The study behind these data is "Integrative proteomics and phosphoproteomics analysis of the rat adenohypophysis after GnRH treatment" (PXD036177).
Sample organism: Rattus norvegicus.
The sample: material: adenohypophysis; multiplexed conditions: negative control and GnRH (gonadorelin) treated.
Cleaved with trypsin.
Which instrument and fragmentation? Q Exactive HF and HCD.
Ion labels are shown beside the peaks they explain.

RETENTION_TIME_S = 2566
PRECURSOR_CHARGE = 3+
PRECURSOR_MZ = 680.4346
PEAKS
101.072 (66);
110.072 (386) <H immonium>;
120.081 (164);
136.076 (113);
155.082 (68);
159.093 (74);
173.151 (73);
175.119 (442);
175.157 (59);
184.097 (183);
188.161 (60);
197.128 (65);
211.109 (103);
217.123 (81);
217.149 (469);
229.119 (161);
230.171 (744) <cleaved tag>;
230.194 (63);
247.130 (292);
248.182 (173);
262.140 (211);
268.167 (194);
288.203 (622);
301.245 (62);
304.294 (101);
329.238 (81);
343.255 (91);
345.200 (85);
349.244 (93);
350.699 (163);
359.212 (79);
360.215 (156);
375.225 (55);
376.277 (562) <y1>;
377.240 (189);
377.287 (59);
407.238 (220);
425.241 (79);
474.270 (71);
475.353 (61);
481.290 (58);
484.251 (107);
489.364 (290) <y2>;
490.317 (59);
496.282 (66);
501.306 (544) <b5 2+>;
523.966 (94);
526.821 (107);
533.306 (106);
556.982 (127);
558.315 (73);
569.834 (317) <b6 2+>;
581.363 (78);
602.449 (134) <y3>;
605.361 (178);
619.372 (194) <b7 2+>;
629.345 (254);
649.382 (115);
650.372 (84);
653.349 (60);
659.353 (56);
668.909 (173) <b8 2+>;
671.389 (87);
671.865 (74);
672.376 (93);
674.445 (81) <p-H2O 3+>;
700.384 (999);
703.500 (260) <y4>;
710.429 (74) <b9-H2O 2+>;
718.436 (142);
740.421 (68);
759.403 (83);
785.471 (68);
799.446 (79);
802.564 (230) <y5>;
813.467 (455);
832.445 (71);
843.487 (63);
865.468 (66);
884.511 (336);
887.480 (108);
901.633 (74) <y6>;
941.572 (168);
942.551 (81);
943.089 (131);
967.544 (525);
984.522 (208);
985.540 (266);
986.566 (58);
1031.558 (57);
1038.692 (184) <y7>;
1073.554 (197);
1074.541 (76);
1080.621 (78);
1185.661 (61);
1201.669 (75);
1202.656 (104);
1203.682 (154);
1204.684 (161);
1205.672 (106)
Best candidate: (tmt)-AN(deam)K(tmt)LDHVVTIIK(tmt) (0.90)
Monoisotopic mass: 2038.2759 Da
Precursor mass error: +3.0 ppm
Order not fixed by the main ion series: A1-D5